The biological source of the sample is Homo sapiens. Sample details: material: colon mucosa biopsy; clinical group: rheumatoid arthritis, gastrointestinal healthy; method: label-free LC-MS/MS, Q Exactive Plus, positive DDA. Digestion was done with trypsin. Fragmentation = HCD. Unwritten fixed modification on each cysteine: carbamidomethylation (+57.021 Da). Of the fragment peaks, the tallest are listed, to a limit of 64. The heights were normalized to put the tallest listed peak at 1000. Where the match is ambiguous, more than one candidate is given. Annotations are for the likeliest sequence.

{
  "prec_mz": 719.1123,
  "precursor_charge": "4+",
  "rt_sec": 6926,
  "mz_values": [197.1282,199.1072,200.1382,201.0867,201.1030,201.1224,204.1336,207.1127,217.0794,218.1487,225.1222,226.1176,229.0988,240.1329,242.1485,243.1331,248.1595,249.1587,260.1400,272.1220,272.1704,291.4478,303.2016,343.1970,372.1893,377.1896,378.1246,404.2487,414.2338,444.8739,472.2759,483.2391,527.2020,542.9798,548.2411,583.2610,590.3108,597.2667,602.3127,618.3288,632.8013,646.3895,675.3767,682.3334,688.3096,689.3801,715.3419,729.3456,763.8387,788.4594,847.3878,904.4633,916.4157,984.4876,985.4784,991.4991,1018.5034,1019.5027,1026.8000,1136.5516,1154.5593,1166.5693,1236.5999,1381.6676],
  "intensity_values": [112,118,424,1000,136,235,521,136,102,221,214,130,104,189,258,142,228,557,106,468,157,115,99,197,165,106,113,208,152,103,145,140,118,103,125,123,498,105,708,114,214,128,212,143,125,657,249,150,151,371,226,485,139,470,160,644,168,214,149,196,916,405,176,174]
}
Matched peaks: 248.1595: y2+, 646.3895: y5+, 904.4633: y7+, 991.4991: y8+, 1154.5593: y9+, 1381.6676: y11+, 242.1485: b2+, 343.1970: b3+, 682.3334: b11++, 1136.5516: y9-H2O+, 225.1222: b2-NH3+
Ranked matches:
  LQTMKEELDFQKNIYSEELRETK at M+1 (prob. 70%)
  LQTMKEELDFQ[Deamidated]KNIYSEELRETK (prob. 10%)
  LQTMKEELDFQKN[Deamidated]IYSEELRETK (prob. 10%)
Source protein: Prelamin-A/C (LMNA, P02545)
Location: 197-219
Organism: Homo sapiens
Neutral mass: 2872.420 Da (M+1 peak)